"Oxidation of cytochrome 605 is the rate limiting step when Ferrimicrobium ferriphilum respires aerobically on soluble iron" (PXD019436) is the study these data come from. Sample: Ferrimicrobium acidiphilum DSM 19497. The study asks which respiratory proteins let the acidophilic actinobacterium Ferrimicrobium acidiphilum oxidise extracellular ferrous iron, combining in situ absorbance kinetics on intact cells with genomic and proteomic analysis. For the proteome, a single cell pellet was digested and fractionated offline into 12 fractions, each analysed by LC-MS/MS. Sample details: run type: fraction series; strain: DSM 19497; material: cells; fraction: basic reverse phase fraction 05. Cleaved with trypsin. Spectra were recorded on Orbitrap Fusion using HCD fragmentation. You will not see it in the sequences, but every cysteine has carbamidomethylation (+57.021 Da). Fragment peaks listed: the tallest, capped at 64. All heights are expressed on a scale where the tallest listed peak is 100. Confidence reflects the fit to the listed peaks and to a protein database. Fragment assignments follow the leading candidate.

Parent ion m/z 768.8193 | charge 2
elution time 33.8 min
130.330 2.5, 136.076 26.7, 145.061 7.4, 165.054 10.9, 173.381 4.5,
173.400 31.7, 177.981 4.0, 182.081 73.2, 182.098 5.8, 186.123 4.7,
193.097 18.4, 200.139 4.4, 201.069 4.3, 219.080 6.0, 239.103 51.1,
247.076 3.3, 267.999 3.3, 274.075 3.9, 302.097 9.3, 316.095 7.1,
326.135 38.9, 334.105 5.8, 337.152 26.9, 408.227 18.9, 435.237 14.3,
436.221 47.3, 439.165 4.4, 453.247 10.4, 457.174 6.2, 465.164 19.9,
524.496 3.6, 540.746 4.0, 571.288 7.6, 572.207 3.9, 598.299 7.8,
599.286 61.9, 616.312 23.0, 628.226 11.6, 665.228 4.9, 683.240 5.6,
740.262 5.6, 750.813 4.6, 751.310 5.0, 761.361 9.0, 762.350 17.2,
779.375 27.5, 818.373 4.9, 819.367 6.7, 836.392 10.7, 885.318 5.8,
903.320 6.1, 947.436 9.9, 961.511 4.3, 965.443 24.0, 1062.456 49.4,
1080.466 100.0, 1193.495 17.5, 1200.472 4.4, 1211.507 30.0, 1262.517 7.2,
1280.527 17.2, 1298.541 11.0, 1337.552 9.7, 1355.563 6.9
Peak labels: 136.076 [immonium Y], 145.061 [int(SG)], 182.081 [y1], 201.069 [int(MS-18)], 219.080 [int(MS)], 239.103 [y2], 247.076 [int(DM)], 302.097 [int(GED)], 316.095 [int(DMS-18)], 326.135 [y3], 334.105 [int(DMS)], 337.152 [b3-17], 435.237 [b4-18], 436.221 [b4-17], 439.165 [y4-18], 453.247 [b4], 457.174 [y4], 465.164 [int(YGED)], 572.207 [y5], 598.299 [b5-18], 599.286 [b5-17], 616.312 [b5], 683.240 [y6-18], 740.262 [y7-18], 761.361 [b6-18], 762.350 [b6-17], 779.375 [b6], 819.367 [b7-17], 836.392 [b7], 903.320 [y8-18], 947.436 [b8-18], 965.443 [b8], 1062.456 [b9-18], 1080.466 [b9], 1193.495 [b10-18], 1211.507 [b10], 1280.527 [b11-18], 1298.541 [b11], 1337.552 [b12-18], 1355.563 [b12]
Sequences that fit:
1) QPQVYYGEDMSGY 99%
Formula: C68H93N15O24S; Backbone bonds with an ion: 9 of 12; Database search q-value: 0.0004; Protein: Uncharacterized protein (FEAC_18960, A0A0D8FVY4); Organism: Ferrimicrobium acidiphilum; Order not shown by the fragments: Q1-V4